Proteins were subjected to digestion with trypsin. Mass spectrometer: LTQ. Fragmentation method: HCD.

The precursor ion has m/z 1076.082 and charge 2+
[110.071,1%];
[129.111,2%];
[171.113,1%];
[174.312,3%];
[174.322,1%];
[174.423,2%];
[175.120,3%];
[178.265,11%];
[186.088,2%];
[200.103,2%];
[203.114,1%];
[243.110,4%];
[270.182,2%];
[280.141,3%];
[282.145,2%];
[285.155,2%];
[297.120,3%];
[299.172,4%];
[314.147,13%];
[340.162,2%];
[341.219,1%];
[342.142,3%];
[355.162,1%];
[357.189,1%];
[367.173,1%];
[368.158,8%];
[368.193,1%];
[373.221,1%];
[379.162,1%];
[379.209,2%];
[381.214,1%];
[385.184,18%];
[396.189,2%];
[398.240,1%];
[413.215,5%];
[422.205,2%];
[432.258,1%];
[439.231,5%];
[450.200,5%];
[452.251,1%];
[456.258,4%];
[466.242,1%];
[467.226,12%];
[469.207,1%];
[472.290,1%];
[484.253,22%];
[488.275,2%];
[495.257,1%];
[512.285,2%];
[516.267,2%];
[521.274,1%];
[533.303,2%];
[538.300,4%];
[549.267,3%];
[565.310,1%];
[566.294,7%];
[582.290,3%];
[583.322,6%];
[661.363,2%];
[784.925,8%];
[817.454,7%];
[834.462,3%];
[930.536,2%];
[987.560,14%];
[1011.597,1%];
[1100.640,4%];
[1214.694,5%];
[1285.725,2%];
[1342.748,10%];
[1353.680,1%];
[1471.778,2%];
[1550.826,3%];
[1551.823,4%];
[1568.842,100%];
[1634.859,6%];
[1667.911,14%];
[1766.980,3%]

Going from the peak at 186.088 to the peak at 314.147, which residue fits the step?
Here the gap is 128.059, a match for glutamine (Q) with its residue mass of 128.059.

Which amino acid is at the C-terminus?
Arginine, symbol R.

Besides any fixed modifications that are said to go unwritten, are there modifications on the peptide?
No reportable modification.

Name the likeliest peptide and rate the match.
ANQAVVPEGANIGLGVQTSAVR
Chance of being right: 0.98

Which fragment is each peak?
171.113: internal-AV
175.120: y1
186.088: b2
200.103: internal-QA
243.110: internal-NQ
270.182: internal-AVV
285.155: internal-NIG
297.120: b3-NH3
299.172: internal-QAV
314.147: b3
341.219: internal-IGLG
355.162: internal-PEGA
357.189: a4
367.173: b4-H2O
368.158: b4-NH3
385.184: b4
398.240: internal-QAVV
413.215: internal-NQAV
432.258: y4
456.258: a5
466.242: b5-H2O
467.226: b5-NH3
469.207: internal-PEGAN
484.253: b5
533.303: y5
565.310: b6-H2O
566.294: b6-NH3
582.290: internal-PEGANI
583.322: b6
661.363: y6
784.925: y16++
817.454: y8
834.462: y17++
930.536: y9
987.560: y10
1100.640: y11
1214.694: y12
1285.725: y13
1342.748: y14
1471.778: y15
1550.826: y16-H2O
1551.823: y16-NH3
1568.842: y16
1667.911: y17
1766.980: y18

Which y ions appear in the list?
y1, y4, y5, y6, y8, y9, y10, y11, y12, y13, y14, y15, y16, y17 and y18.

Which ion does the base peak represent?
The peak at m/z 1568.842 is y16: the last 16 residues (PEGANIGLGVQTSAVR), charge 1+.